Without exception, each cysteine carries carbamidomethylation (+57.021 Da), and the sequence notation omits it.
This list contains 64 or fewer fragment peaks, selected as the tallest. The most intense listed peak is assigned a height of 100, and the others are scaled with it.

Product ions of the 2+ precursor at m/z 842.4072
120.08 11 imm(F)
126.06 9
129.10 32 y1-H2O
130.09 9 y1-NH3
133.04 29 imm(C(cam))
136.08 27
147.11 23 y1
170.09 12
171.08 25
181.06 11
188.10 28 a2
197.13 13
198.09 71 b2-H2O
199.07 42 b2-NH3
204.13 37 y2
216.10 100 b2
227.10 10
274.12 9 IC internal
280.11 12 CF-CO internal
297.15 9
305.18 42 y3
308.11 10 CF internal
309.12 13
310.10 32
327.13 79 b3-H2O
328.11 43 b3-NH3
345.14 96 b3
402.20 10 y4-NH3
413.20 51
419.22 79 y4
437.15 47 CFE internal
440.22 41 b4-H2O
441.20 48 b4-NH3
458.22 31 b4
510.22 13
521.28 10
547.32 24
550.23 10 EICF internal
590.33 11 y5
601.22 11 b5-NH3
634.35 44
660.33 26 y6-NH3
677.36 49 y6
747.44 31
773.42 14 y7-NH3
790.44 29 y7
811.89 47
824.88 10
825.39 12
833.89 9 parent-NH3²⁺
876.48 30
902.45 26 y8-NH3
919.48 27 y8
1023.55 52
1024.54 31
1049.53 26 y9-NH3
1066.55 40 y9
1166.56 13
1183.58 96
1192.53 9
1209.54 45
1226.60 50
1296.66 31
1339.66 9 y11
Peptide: QSEICFELSK[Carbamyl]NTGK
Reliability: 0.90
Other possibilities: none
Chemical formula: C70H114N20O26S
Matched intensity: 62%
Bond coverage: 12 of 13
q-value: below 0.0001
From protein: Uncharacterized protein (DPMN_101509, A0A9D4R964)
Position in protein: 101-114
Organism: Dreissena polymorpha
Order not fixed by the main ion series: Q1-S2

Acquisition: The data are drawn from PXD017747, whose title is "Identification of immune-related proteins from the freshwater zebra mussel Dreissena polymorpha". The sample was obtained from Dreissena polymorpha. Protein cleavage by trypsin. Acquisition was done on Q Exactive HF.